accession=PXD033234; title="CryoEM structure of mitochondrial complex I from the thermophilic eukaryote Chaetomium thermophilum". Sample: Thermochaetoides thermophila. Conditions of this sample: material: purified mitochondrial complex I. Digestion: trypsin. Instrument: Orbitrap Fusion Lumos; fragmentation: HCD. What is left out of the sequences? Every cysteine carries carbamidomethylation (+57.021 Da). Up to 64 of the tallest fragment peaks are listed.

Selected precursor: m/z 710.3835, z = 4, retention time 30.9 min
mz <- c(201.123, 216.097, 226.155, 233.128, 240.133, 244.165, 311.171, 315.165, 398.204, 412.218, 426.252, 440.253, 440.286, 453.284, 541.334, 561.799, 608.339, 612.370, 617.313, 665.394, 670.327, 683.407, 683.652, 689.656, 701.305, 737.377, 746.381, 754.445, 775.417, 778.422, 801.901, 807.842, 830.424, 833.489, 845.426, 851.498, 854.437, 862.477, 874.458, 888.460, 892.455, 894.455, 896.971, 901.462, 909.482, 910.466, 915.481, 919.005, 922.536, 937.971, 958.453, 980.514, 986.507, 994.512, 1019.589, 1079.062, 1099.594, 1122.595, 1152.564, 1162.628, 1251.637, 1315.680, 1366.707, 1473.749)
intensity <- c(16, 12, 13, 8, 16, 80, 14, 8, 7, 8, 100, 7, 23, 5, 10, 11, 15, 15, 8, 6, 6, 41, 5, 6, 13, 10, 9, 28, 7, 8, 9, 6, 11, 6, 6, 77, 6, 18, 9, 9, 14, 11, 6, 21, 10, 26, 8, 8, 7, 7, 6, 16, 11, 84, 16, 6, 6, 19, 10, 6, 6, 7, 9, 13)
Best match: LSQSVSASEIAHRPAPSTPAPAAATPVPK
Estimated confidence: 90%
Mass error: +0.5 ppm; Matched intensity: 66%; Backbone bonds with an ion: 13 of 28; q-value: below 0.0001; Protein's organism: Chaetomium thermophilum; Observed mass: 2837.505 Da
Ions assigned:
244.17 → y2
440.29 → y4
541.33 → y5
612.37 → y6
683.41 → y7
754.45 → y8
851.50 → y9
426.25 → y9(2+)
922.54 → y10
1019.59 → y11
919.01 → y19(2+)
1162.63 → y24(2+)
775.42 → y24(3+)
201.12 → b2
1366.71 → b13
910.47 → b18(2+)
994.51 → b20(2+)
226.16 → y2-18
665.39 → y7-18
833.49 → y9-18
311.17 → b3-18
398.20 → b4-18
901.46 → b18-18(2+)
216.10 → internal SQ
240.13 → internal APA
315.17 → internal QSV
412.22 → internal PAAAT